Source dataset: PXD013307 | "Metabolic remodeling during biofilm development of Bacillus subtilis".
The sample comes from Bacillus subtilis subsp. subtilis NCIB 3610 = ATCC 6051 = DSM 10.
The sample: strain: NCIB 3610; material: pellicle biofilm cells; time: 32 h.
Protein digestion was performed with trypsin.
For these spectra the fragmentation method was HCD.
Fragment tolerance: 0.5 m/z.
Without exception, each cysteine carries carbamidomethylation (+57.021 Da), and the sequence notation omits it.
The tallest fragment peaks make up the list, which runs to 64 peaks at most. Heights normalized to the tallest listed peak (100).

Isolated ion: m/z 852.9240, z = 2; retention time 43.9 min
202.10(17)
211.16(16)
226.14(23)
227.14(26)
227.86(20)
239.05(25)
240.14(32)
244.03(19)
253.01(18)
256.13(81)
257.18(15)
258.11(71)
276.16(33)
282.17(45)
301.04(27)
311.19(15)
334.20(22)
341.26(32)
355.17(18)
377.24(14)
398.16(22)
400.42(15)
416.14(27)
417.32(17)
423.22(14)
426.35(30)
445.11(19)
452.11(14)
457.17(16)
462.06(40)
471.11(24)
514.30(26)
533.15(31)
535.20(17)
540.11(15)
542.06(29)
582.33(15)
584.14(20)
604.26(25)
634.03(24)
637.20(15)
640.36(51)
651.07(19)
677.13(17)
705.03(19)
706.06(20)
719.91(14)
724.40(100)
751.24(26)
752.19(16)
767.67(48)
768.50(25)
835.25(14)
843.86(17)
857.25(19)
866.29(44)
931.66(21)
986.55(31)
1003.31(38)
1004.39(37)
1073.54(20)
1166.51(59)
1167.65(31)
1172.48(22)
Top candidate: AVSPAIYHDFAAWEK
Certainty: 99%
PTMs: none
Monoisotopic mass: 1703.8308 Da
Intensity explained: 45%
Bonds covered: 12 of 14
Source protein: Polyketide synthase PksJ (pksJ, P40806)
Residues: 854-868
Residues whose order the peaks leave open: A1-V2, E14-K15
What each peak is:
b3-H2O	240.14
b3	258.11
y2	276.16
b4	355.17
a5	398.16
b5	426.35
y3-NH3	445.11
y3	462.06
y4	533.15
y5	604.26
y10 2+	640.36
y12 2+	724.40
y6	751.24
y6 iso1	752.19
y13 2+	767.67
p-H2O 2+	843.86
y7	866.29
y8	1003.31
y9	1166.51
y9 iso1	1167.65
b11	1172.48